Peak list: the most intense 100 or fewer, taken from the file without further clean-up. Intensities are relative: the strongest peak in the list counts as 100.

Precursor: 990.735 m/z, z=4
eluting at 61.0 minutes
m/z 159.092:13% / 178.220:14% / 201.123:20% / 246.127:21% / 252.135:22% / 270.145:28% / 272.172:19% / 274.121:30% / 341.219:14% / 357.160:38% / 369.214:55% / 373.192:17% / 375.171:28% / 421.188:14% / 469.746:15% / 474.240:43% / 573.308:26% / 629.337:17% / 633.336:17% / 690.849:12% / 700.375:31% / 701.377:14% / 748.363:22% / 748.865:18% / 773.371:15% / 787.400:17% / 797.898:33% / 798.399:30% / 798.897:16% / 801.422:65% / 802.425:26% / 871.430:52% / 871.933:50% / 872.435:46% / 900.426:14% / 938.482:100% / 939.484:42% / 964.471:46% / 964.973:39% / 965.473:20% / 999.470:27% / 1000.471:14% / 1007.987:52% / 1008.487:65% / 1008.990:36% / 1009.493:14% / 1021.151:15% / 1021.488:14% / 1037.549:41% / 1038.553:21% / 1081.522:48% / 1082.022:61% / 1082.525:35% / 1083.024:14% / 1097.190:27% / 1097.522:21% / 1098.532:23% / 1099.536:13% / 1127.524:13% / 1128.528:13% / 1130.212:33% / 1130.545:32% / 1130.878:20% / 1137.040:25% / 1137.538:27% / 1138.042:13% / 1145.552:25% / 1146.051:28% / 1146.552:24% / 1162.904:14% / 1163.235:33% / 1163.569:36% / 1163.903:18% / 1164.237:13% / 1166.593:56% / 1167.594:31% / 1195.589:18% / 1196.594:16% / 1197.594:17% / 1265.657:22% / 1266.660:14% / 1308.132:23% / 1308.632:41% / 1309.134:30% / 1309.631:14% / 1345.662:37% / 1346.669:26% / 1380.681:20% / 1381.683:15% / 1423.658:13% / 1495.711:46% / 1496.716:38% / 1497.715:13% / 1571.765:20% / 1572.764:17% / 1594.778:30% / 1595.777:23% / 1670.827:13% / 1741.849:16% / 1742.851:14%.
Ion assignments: Imm-W = 159.092; b2 = 201.123; internal C[+71.0371]V-CO = 246.127; y2 = 272.172; internal C[+71.0371]V = 274.121; b3-H2O = 357.160; internal C[+71.0371]VV = 373.192; b3 = 375.171; internal FSW = 421.188; y8^2+ = 469.746; b4 = 474.240; b5 = 573.308; y5 = 629.337; y11^2+ = 633.336; y12^2+ = 690.849; y6 = 700.375; y6 isotope = 701.377; y13^2+ = 748.363; y13^2+ isotope = 748.865; b7 = 787.400; y14^2+ = 797.898; y14^2+ isotope = 798.399; y14^2+ 2nd isotope = 798.897; y7 = 801.422; y7 isotope = 802.425; y15^2+ = 871.430; y15^2+ isotope = 871.933; y15^2+ 2nd isotope = 872.435; y8 = 938.482; y8 isotope = 939.484; y16^2+ = 964.471; y16^2+ isotope = 964.973; y16^2+ 2nd isotope = 965.473; y17-NH3^2+ = 999.470; y17^2+ = 1007.987; y17^2+ isotope = 1008.487; y17^2+ 2nd isotope = 1008.990; y17^2+ 3rd isotope = 1009.493; y9 = 1037.549; y9 isotope = 1038.553; y18^2+ = 1081.522; y18^2+ isotope = 1082.022; y18^2+ 2nd isotope = 1082.525; y18^2+ 3rd isotope = 1083.024; y19-NH3^2+ = 1137.040; y19-NH3^2+ isotope = 1137.538; y19-NH3^2+ 2nd isotope = 1138.042; y19^2+ = 1145.552; y19^2+ isotope = 1146.051; y19^2+ 2nd isotope = 1146.552; y30^3+ = 1162.904; y30^3+ isotope = 1163.235; y30^3+ 2nd isotope = 1163.569; y30^3+ 3rd isotope = 1163.903; y10 = 1166.593; y10 isotope = 1167.594; y11 = 1265.657; y11 isotope = 1266.660; y22^2+ = 1308.132; y22^2+ isotope = 1308.632; y22^2+ 2nd isotope = 1309.134; y22^2+ 3rd isotope = 1309.631; b12 = 1345.662; b12 isotope = 1346.669; y12 = 1380.681; y12 isotope = 1381.683; y13 = 1495.711; y13 isotope = 1496.716; y13 2nd isotope = 1497.715; b14 = 1571.765; b14 isotope = 1572.764; y14 = 1594.778; y14 isotope = 1595.777; b15 = 1670.827; y15 = 1741.849; y15 isotope = 1742.851
Rank 1: VTC[+71.0371]VVVDISKDDPEVQFSWFVDDVEVHTAQTQPR - 90%
Modifications: propionamide on C3
Elemental formula: C175H267N45O58S
Bond coverage: 23 of 33
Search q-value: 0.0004
Residues whose order the peaks leave open: V1-T2, V6-D7, I8-D12, P13-E14, Q30-Q32, P33-R34

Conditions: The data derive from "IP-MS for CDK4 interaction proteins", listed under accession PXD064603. Organism: Homo sapiens. The sample: strain: HEK-293T; material: cells; genotype: Flag-CDK4 overexpression; treatment: anti-Flag immunoprecipitation; time: 48 h after transfection; extract: Flag M2-agarose pull-down, SDS-PAGE. The proteins had been digested by trypsin. Fragmentation: HCD; instrument: Orbitrap Fusion Lumos.